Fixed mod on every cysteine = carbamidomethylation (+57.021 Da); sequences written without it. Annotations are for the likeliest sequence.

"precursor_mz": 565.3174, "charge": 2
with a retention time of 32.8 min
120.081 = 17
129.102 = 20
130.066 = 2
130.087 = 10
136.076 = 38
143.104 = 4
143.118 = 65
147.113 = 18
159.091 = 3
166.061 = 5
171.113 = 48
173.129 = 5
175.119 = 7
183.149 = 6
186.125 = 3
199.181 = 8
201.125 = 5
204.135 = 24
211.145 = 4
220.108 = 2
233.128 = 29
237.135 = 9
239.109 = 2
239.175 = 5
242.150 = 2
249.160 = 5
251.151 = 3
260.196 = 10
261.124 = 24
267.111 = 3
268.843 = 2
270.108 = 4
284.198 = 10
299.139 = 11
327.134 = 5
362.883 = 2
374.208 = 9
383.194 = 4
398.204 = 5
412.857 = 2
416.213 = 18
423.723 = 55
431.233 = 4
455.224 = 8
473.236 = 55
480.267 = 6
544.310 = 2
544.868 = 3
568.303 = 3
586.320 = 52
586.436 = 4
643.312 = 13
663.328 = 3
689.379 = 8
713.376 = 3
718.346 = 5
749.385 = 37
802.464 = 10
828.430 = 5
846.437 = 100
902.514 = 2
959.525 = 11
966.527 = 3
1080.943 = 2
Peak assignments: {"147.113": "y1 +K", "204.135": "y2 +G", "416.213": "y4 +PD", "473.236": "y5 +G", "586.320": "y6 +L", "749.385": "y7 +Y", "846.437": "y8 +P", "423.723": "y8++", "959.525": "y9 +L", "480.267": "y9++", "171.113": "b2 +GI", "284.198": "b3 +L", "544.310": "b5 +PY", "129.102": "y1-H2O", "130.087": "y1-NH3", "186.125": "y2-H2O", "398.204": "y4-H2O", "455.224": "y5-H2O", "828.430": "y8-H2O", "143.118": "a2", "183.149": "internal-LP-CO", "211.145": "internal-LP", "233.128": "internal-PY-CO", "261.124": "internal-PY", "270.108": "internal-GPD", "374.208": "internal-LPY", "383.194": "internal-LGPD", "431.233": "internal-PYLG", "643.312": "internal-PYLGPD", "136.076": "imm Y"}
Best hit: GILPYLGPDGK
Estimated confidence: 99%
Chemical formula: C53H84N12O15 | Precursor error: +2.1 ppm | Share of listed intensity explained: 80% | Bond coverage: 8 of 10 | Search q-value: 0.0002 | Measured neutral mass: 1128.620 Da | Order not fixed by the main ion series: G1-I2, P8-D9

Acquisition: Recorded for this sample: organism: Plasmodium falciparum; strain: NF54; extract: streptavidin pull-down of biotinylated proteins; method: nanoLC-MS/MS Orbitrap Exploris 480 DDA positive mode. The proteins had been digested by trypsin. Fragmentation technique: HCD.